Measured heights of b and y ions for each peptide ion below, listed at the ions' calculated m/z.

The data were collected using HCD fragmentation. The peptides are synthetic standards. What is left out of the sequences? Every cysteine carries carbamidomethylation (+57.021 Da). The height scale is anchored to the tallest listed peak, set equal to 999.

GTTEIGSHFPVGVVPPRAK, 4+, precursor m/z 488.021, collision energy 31
(1183.574, 19) [b12]
(1126.553, 11) [b11]
(1019.636, 41) [y10]
(930.432, 13) [b9]
(922.583, 11) [y9]
(823.515, 79) [y8]
(780.954, 21) [y15(2+)]
(766.493, 11) [y7]
(724.412, 24) [y14(2+)]
(667.425, 115) [y6]
(568.357, 999) [y5]
(520.972, 4) [y15(3+)]
(510.322, 25) [y10(2+)]
(483.277, 4) [y14(3+)]
(471.304, 201) [y4]
(389.167, 12) [b4]
(374.251, 12) [y3]
(340.550, 13) [y10(3+)]
(334.216, 37) [y6(2+)]
(284.682, 254) [y5(2+)]
(256.169, 3) [y7(3+)]
(236.156, 3) [y4(2+)]
(159.076, 72) [b2]
(147.113, 20) [y1]

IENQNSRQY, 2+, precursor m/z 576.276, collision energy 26
(909.417, 92) [y7]
(795.374, 220) [y6]
(667.316, 571) [y5]
(553.273, 135) [y4]
(466.241, 130) [y3]
(310.140, 86) [y2]
(243.134, 999) [b2]
(182.081, 82) [y1]

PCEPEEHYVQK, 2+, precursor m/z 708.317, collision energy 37
(1318.573, 63) [y10]
(1158.543, 68) [y9]
(1141.462, 56) [b9]
(1042.393, 142) [b8]
(1029.500, 694) [y8]
(879.330, 263) [b7]
(803.405, 116) [y6]
(742.271, 213) [b6]
(674.362, 160) [y5]
(613.229, 42) [b5]
(537.303, 171) [y4]
(515.254, 71) [y8(2+)]
(440.169, 413) [b7(2+)]
(387.133, 425) [b3]
(374.240, 169) [y3]
(275.171, 172) [y2]
(258.091, 999) [b2]
(147.113, 124) [y1]

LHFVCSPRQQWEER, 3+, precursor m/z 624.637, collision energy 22
(879.910, 12) [y13(2+)]
(849.396, 9) [b13(2+)]
(811.381, 999) [y12(2+)]
(784.875, 58) [b12(2+)]
(737.846, 182) [y11(2+)]
(720.354, 8) [b11(2+)]
(688.312, 81) [y10(2+)]
(657.318, 6) [b5]
(608.297, 22) [y9(2+)]
(564.781, 13) [y8(2+)]
(497.287, 18) [b4]
(398.219, 92) [b3]
(304.162, 52) [y2]
(251.150, 476) [b2]
(175.119, 17) [y1]

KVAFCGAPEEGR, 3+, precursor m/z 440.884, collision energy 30
(875.368, 3) [y8]
(734.365, 79) [b7]
(715.337, 47) [y7]
(663.328, 345) [b6]
(658.315, 18) [y6]
(606.307, 10) [b5]
(587.278, 999) [y5]
(490.226, 194) [y4]
(446.276, 38) [b4]
(438.187, 2) [y8(2+)]
(416.213, 2) [b8(2+)]
(361.183, 162) [y3]
(332.168, 11) [b6(2+)]
(329.661, 6) [y6(2+)]
(303.657, 22) [b5(2+)]
(299.208, 23) [b3]
(294.143, 506) [y5(2+)]
(232.140, 93) [y2]
(228.171, 2) [b2]
(175.119, 30) [y1]

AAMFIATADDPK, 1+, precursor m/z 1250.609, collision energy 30
(1007.450, 236) [b10]
(977.494, 96) [y9]
(830.425, 143) [y8]
(717.341, 427) [y7]
(706.359, 150) [b7]
(646.304, 532) [y6]
(605.312, 409) [b6]
(545.257, 242) [y5]
(534.274, 628) [b5]
(421.190, 787) [b4]
(274.122, 526) [b3]
(244.166, 999) [y2]
(147.113, 165) [y1]

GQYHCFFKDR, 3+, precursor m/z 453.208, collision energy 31
(872.408, 513) [y6]
(712.378, 337) [y5]
(586.769, 734) [y8(2+)]
(565.309, 285) [y4]
(534.740, 383) [b8(2+)]
(505.237, 999) [y7(2+)]
(436.708, 233) [y6(2+)]
(418.241, 371) [y3]
(290.146, 169) [y2]
(186.087, 367) [b2]
(175.119, 647) [y1]

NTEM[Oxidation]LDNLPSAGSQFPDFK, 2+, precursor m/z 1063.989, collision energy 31
(1407.690, 41) [y13]
(1293.647, 56) [y12]
(1180.563, 999) [y11]
(1083.510, 61) [y10]
(996.479, 34) [y9]
(947.414, 135) [b8]
(925.441, 141) [y8]
(653.329, 168) [y5]
(506.261, 501) [y4]
(492.176, 52) [b4]
(345.140, 34) [b3]
(294.181, 233) [y2]
(216.098, 125) [b2]
(147.113, 37) [y1]

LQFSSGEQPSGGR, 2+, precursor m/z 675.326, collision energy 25
(1236.560, 8) [y12]
(1108.502, 999) [y11]
(1061.490, 7) [b10]
(974.458, 7) [b9]
(961.433, 424) [y10]
(877.405, 88) [b8]
(874.401, 244) [y9]
(787.369, 196) [y8]
(749.346, 34) [b7]
(730.348, 54) [y7]
(620.304, 8) [b6]
(618.784, 79) [y12(2+)]
(601.305, 114) [y6]
(563.282, 16) [b5]
(554.755, 148) [y11(2+)]
(481.220, 12) [y10(2+)]
(476.250, 47) [b4]
(473.247, 396) [y5]
(437.704, 15) [y9(2+)]
(389.218, 155) [b3]
(376.194, 24) [y4]
(289.162, 34) [y3]
(242.150, 764) [b2]
(232.140, 11) [y2]
(175.119, 12) [y1]

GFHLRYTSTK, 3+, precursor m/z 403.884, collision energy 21
(962.484, 8) [b8]
(599.304, 32) [y5]
(576.812, 25) [y9(2+)]
(532.270, 64) [b9(2+)]
(503.277, 999) [y8(2+)]
(481.746, 54) [b8(2+)]
(455.240, 11) [b4]
(438.230, 42) [b7(2+)]
(436.240, 13) [y4]
(434.748, 383) [y7(2+)]
(387.706, 14) [b6(2+)]
(378.206, 59) [y6(2+)]
(342.156, 78) [b3]
(335.193, 14) [y3]
(306.174, 76) [b5(2+)]
(248.160, 10) [y2]
(205.097, 65) [b2]
(147.113, 70) [y1]